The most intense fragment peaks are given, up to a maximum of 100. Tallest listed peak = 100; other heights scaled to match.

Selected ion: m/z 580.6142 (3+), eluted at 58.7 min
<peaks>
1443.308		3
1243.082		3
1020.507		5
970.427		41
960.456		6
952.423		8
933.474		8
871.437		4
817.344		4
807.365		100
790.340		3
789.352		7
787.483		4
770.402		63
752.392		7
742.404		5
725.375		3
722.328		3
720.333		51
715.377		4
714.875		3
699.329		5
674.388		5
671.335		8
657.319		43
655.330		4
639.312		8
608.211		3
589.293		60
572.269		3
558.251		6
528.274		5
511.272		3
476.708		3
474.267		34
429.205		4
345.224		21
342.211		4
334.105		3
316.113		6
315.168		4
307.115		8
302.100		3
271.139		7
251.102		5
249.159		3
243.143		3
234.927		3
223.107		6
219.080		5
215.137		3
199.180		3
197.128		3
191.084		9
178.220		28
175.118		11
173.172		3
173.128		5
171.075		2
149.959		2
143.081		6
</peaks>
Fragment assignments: 175.118 (y1) | 345.224 (y3) | 474.267 (y4) | 589.293 (y5) | 720.333 (y6) | 807.365 (y7) | 970.427 (y8) | 342.211 (b2) | 528.274 (b4) | 657.319 (b5) | 770.402 (b6) | 933.474 (b7) | 1020.507 (b8) | 572.269 (y5-NH3) | 789.352 (y7-H2O) | 790.340 (y7-NH3) | 952.423 (y8-H2O) | 476.708 (y8-H2O++) | 639.312 (b5-H2O) | 752.392 (b6-H2O) | 742.404 (a6) | 191.084 (int(SM-CO)) | 219.080 (int(SM)) | 223.107 (int(YS-CO)) | 251.102 (int(YS)) | 302.100 (int(DEG)) | 316.113 (int(GEE)) | 334.105 (int(SMD)) | 429.205 (int(K[+114.0429]GE)) | 558.251 (int(K[+114.0429]GEE))
Likeliest peptide: VK[+114.0429]GEEIYSMDEGIR 0.99
Matched intensity: 78% | Source protein: Importin-9 (IPO9, Q96P70)

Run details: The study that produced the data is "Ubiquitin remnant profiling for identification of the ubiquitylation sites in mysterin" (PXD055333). The sample was taken from Homo sapiens. Conditions of this sample: strain: HEK293T; material: cells; genotype: mysterin RZ finger mutant (H4509A) overexpression; extract: K-ε-GG ubiquitin remnant peptide enrichment. Proteins were cut into peptides with trypsin. Instrument used: Orbitrap Fusion Lumos. Fragmentation used: HCD.